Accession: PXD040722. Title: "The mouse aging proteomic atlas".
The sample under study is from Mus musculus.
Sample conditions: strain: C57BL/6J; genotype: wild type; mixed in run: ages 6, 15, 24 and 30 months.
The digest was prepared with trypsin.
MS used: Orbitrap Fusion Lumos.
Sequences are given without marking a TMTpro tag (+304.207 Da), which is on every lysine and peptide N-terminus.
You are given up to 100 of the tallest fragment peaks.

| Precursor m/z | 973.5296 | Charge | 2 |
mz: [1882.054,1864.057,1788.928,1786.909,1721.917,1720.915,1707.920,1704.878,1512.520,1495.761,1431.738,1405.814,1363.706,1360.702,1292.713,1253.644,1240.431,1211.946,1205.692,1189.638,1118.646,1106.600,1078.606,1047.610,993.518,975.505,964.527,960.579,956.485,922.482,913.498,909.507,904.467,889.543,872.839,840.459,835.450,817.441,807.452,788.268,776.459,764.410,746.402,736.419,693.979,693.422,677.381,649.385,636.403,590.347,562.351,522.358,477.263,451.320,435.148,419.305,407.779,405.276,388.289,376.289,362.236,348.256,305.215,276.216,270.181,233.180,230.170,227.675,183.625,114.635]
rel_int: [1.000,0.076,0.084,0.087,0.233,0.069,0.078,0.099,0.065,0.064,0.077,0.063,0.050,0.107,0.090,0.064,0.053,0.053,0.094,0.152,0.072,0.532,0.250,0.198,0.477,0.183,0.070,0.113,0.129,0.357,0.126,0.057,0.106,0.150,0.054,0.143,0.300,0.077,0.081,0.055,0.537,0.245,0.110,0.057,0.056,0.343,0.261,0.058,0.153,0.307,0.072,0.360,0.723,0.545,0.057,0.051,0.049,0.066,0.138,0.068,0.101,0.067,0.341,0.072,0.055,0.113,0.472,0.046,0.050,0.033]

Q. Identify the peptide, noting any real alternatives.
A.
* GDLSSASAIM[Oxidation]GNAK	99%

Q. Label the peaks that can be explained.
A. 305.215 [whole tag], 362.236 [b1+], 451.320 [y1+], 477.263 [b2+], 522.358 [y2+], 562.351 [a3+], 590.347 [b3+], 636.403 [y3+], 649.385 [a4+], 677.381 [b4+], 693.422 [y4+], 736.419 [a5+], 746.402 [b5-H2O+], 764.410 [b5+], 776.459 [y5-CH4SO+], 807.452 [a6+], 817.441 [b6-H2O+], 835.450 [b6+], 840.459 [y5+], 889.543 [y6-CH4SO+], 904.467 [b7-H2O+], 922.482 [b7+], 960.579 [y7-CH4SO+], 964.527 [p-H2O++], 975.505 [b8-H2O+], 993.518 [b8+], 1047.610 [y8-CH4SO+], 1078.606 [a9+], 1106.600 [b9+], 1118.646 [y9-CH4SO+], 1189.638 [b10-CH4SO+], 1253.644 [b10+], 1292.713 [y11-CH4SO+], 1360.702 [b12-CH4SO+], 1431.738 [b13-CH4SO+]

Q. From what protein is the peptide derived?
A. Hemoglobin subunit beta-1 (Hbb-b1, P02088), residues 47 to 60; it is shared, with other genes numbering 3.

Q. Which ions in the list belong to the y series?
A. y1, y2, y3, y4 and y5.

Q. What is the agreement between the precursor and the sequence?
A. The theoretical m/z is 973.5291, which gives an error of +0.6 ppm.

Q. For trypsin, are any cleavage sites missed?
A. No, none.